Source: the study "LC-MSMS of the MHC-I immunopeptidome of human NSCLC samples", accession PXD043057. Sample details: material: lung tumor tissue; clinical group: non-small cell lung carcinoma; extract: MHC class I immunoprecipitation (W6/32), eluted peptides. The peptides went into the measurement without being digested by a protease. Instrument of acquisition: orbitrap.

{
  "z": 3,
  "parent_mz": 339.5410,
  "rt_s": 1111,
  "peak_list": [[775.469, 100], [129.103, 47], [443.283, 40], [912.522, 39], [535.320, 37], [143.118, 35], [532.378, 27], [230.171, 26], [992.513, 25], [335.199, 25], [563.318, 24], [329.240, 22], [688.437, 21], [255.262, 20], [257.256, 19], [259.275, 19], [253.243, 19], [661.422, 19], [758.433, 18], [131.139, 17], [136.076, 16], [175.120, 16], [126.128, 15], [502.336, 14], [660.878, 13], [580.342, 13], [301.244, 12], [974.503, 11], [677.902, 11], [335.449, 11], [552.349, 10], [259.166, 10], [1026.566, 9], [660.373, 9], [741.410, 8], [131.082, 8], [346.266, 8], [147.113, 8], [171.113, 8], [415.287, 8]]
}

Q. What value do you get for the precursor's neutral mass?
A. 1015.601 Da, from (m/z − 1.00728) × 3.

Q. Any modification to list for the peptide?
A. Negative.

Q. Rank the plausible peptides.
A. AVASSVVKQK
Confidence: 95%
Could also be: none

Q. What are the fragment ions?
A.
y1-H2O: 129.103
a2: 143.118
y1: 147.113
b2: 171.113
y4: 502.336
y6: 688.437
y7: 775.469

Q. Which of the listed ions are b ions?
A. b2.

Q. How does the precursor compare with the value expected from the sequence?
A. The error is -1.4 ppm, given a calculated m/z of 339.5415.

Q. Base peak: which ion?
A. The ion observed at m/z 775.469 is y7. It represents the last 7 residues (SSVVKQK), charge 1+.